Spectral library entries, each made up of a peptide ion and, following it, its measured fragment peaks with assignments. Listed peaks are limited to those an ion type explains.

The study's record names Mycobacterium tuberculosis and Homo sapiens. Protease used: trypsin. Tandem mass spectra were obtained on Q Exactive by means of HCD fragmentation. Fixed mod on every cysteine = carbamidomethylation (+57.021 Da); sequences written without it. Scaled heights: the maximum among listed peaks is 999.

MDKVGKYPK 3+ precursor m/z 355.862
[
101.108(49) "imm(K)"
104.053(291) "imm(M)"
129.102(999) "y1-H2O"
130.086(222) "y1-NH3"
136.075(343) "imm(Y)"
147.112(337) "y1"
226.154(182) "y2-H2O"
244.165(700) "y2"
285.193(19) "int KVG"
343.198(46) "int DKV"
349.185(51) "int GKY"
390.202(22) "y3-NH3"
407.229(77) "y3"
448.256(117) "int VGKY"
592.343(98) "y5"
691.413(84) "y6"
]
Conf.: probable